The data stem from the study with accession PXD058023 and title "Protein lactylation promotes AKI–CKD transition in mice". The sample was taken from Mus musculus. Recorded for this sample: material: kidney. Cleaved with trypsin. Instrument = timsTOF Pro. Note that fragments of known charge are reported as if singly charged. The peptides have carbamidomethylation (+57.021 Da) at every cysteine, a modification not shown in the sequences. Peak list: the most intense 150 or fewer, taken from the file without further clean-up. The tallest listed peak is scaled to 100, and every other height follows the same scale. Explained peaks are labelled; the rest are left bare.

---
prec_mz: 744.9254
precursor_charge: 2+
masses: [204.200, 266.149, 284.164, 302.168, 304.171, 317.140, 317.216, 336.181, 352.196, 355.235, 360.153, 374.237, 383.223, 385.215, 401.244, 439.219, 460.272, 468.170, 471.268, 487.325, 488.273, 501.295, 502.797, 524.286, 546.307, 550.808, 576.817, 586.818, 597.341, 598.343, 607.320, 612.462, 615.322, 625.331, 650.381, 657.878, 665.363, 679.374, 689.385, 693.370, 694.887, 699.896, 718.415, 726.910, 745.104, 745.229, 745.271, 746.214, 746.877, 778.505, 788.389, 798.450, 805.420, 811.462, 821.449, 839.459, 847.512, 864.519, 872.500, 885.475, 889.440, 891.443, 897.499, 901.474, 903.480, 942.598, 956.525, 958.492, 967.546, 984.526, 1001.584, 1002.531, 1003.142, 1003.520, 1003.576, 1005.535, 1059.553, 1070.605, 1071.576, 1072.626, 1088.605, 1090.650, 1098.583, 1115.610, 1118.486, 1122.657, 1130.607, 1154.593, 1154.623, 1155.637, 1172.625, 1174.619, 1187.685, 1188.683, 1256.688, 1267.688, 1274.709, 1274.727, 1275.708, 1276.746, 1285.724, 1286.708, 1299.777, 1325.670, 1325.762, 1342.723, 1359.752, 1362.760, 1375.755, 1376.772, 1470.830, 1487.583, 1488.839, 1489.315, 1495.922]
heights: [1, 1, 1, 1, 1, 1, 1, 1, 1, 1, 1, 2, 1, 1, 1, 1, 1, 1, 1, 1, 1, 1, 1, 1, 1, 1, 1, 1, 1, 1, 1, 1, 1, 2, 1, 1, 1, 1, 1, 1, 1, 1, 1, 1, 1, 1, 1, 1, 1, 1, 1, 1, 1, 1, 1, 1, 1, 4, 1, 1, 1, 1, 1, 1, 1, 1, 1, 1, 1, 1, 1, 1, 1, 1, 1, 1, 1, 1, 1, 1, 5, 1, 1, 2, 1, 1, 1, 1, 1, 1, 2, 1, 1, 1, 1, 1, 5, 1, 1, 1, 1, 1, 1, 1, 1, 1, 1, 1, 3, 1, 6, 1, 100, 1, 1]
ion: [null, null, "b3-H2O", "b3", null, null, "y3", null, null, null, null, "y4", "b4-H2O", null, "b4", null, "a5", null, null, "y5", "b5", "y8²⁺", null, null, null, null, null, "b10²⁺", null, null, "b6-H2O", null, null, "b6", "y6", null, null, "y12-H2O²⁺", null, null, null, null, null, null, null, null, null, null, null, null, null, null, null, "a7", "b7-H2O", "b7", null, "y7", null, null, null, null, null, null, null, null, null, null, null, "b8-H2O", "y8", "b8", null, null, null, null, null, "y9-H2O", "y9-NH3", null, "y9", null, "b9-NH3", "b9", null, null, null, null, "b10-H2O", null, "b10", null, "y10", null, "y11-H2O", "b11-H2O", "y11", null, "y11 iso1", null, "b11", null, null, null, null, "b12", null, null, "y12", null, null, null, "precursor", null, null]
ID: LTSVSHK(+86.04)YLGIGK (very likely, 90%)
Molecular formula: C68H113N17O20; Mass error: +1.0 ppm; Intensity explained: 82%; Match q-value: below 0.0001; Protein match: Presequence protease, mitochondrial (Pitrm1, Q8K411); Residues: 1000-1012; Protein's organism: Mus musculus; Residues whose order the peaks leave open: none